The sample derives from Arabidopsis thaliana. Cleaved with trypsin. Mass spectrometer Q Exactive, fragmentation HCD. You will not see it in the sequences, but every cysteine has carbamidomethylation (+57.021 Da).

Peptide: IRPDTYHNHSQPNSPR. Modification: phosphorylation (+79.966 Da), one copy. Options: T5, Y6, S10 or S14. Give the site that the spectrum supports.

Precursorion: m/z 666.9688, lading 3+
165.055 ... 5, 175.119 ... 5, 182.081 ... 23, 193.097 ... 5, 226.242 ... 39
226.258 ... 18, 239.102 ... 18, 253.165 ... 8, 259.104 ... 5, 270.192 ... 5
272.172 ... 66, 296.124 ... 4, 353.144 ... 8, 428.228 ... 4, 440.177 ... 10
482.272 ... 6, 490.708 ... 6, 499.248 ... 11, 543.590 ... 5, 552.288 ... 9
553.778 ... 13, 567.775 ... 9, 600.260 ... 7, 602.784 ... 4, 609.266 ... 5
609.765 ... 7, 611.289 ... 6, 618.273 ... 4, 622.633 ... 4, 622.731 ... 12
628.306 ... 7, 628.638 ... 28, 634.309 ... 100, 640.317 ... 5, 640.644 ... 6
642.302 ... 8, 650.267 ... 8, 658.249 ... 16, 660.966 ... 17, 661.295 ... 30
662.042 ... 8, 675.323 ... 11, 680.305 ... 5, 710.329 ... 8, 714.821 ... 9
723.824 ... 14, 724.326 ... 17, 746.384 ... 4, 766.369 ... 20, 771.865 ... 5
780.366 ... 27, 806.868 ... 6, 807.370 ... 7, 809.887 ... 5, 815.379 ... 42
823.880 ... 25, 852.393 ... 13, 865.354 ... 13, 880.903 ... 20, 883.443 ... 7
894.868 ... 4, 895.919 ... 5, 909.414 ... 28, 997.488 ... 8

The answer is S14, corresponding to IRPDTYHNHSQPNS(+79.97)PR. It is S14, and not S10, that fits b10++ at 611.289, y5 at 650.267 and b11++ at 675.323. Compatible with b8++ at 499.248, b9++ at 567.775 and b11++ at 675.323: S14. Not compatible: Y6. Evidence: b8++ at 499.248, b9++ at 567.775 and b11++ at 675.323. Fits S14. Does not fit T5.

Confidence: secure
Labelled peaks: y1 (175.119) | b2-NH3 (253.165) | b2 (270.192) | y2 (272.172) | b4 (482.272) | b8++ (499.248) | y5-H3PO4 (552.288) | b9++ (567.775) | b10-NH3++ (602.784) | b10++ (611.289) | prec-H3PO4+++ (634.309) | y5 (650.267) | prec-H2O+++ (660.966) | prec-NH3+++ (661.295) | b11++ (675.323) | y12-H3PO4++ (710.329) | b6 (746.384) | b13-H2O++ (771.865) | b14-H3PO4++ (815.379) | y7 (865.354) | b7 (883.443) | b8 (997.488)